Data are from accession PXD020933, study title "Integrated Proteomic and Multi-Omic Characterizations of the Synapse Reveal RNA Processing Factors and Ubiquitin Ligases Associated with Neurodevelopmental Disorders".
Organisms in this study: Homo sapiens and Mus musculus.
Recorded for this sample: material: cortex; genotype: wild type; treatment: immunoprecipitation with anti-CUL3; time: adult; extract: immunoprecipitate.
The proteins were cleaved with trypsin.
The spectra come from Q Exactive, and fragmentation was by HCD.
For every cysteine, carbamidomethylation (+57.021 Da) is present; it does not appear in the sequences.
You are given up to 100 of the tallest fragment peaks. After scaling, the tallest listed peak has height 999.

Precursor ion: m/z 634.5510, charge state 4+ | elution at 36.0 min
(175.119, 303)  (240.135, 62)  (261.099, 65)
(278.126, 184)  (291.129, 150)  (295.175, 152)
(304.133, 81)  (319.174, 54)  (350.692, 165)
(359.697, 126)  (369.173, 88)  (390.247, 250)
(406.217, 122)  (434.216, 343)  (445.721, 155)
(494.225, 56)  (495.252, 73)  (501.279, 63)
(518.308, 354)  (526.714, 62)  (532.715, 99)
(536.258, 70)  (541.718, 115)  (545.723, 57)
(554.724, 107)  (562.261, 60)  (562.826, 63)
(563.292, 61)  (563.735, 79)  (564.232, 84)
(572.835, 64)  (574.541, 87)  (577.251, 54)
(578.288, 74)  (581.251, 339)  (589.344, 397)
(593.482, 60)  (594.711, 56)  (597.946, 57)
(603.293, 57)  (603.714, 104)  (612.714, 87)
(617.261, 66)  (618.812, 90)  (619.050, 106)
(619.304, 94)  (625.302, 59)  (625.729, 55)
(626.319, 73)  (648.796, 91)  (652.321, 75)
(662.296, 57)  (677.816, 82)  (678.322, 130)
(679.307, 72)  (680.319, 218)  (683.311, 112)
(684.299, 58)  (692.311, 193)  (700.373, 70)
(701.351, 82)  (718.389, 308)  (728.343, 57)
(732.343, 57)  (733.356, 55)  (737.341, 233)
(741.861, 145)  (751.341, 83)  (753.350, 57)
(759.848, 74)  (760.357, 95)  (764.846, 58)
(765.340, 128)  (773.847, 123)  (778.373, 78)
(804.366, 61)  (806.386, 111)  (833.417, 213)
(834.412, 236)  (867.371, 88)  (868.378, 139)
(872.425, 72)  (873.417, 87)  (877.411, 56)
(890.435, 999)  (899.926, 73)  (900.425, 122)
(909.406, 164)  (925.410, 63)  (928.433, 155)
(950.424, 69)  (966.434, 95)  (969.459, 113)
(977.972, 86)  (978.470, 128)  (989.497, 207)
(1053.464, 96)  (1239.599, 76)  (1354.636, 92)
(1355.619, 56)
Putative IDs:
1. (fo)-HQGVMVGMGQKDSYVGDEAQSKR | 0.75
2. something else | 0.25
Neutral mass: 2534.175 Da
What each peak is: y1 175.119, y6+++ 240.135, b5++ 291.129, y5++ 295.175, y6-H2O++ 350.692, y6++ 359.697, b7++ 369.173, y3 390.247, y8++ 445.721, internal KDSY 494.225, y9++ 495.252, y4-NH3 501.279, y4 518.308, b5-NH3 564.232, b5 581.251, y5 589.344, b12++ 648.796, y18+++ 652.321, y12++ 677.816, y12++ isotope 678.322, b6 680.319, b13-H2O++ 683.311, b13++ 692.311, y6-H2O 700.373, y6-NH3 701.351, y6 718.389, y13-NH3++ 733.356, b7 737.341, y13++ 741.861, b14-H2O++ 764.846, b14-NH3++ 765.340, b14++ 773.847, y7 833.417, y15++ 834.412, b8 868.378, y8-H2O 872.425, y8-NH3 873.417, y8 890.435, y16++ 899.926, y16++ isotope 900.425, b17++ 909.406, b9 925.410, y17++ 928.433, y18-NH3++ 969.459, y18++ 977.972, y18++ isotope 978.470, y9 989.497, b10 1053.464, y11 1239.599, y12 1354.636